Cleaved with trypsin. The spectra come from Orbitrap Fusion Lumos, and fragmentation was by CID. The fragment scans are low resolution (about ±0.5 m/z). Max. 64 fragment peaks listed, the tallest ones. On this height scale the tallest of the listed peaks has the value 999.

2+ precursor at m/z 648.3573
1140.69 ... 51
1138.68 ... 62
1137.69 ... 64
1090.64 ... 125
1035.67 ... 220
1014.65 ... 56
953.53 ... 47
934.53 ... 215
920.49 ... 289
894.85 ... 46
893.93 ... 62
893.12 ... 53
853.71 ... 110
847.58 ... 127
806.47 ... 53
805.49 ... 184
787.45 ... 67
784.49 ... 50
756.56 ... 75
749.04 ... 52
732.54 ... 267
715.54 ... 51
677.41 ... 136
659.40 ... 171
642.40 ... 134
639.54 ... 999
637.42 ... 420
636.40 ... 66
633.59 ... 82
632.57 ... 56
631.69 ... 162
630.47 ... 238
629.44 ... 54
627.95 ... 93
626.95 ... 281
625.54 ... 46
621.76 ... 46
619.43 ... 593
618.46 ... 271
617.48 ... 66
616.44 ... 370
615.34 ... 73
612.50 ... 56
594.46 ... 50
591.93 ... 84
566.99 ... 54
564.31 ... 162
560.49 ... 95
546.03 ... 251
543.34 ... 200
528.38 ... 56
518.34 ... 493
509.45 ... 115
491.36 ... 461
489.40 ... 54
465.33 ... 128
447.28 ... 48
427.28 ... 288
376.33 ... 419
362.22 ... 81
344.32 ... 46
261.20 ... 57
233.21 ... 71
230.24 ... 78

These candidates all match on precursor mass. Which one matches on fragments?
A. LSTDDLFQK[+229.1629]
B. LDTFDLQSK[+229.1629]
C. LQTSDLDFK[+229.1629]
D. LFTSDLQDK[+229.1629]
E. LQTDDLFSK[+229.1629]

Choose D, LFTSDLQDK[+229.1629].

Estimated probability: 0.99
Marked peaks: 639.54 -> precursor-H2O++ | 619.43 -> y3 | 518.34 -> y7++ | 491.36 -> y2 | 376.33 -> y1 | 920.49 -> b8 | 732.54 -> y4 | 1035.67 -> y7 | 934.53 -> y6 | 805.49 -> b7 | 659.40 -> b6-H2O | 564.31 -> b5 | 677.41 -> b6 | 847.58 -> y5 | 509.45 -> y7-H2O++ | 591.93 -> y8++ | 362.22 -> b3 | 233.21 -> a2 | 787.45 -> b7-H2O | 261.20 -> b2 | 806.47 -> b7 iso1 | 715.54 -> y4-NH3 | 344.32 -> b3-H2O